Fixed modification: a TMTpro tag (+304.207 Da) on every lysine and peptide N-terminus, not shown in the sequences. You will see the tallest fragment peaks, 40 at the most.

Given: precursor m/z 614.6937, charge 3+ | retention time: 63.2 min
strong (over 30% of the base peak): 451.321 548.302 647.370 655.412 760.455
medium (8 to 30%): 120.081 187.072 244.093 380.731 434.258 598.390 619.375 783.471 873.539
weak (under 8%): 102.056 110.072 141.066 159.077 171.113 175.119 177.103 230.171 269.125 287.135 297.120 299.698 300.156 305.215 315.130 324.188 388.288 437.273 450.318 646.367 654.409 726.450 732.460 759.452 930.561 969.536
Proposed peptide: ENVLIGEGAGFK
ID confidence: confident
Lower-ranked matches: none in contention
Modifications: only the fixed ones | Elemental formula: C71[13C]14H138N16[15N]4O24 | Error: +2.6 ppm | Bonds covered: 11 of 11 | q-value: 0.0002 | From protein: Medium-chain specific acyl-CoA dehydrogenase, mitochondrial (Acadm, P45952) | Protein positions: 260-271 | Taxon: Mus musculus | Stretches of unproven order: none
Assignments: 451.321 is y1; 598.390 is y2; 299.698 is y2²⁺; 655.412 is y3; 726.450 is y4; 783.471 is y5; 969.536 is y7; 434.258 is b1; 548.302 is b2; 647.370 is b3; 760.455 is b4; 873.539 is b5; 930.561 is b6; 619.375 is a3; 732.460 is a4; 159.077 is int. GE-CO; 171.113 is int. IG; 187.072 is int. GE; 244.093 is int. GEG; 300.156 is int. IGE; 315.130 is int. GEGA; 102.056 is Imm-E; 120.081 is Imm-F; 305.215 is tag ion

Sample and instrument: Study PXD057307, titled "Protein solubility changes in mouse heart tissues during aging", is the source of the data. The sample comes from Mus musculus. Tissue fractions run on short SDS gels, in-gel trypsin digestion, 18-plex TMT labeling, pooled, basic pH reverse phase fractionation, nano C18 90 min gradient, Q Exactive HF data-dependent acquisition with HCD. Peptides were produced with trypsin as the protease. Data were collected with HCD fragmentation on Q Exactive HF.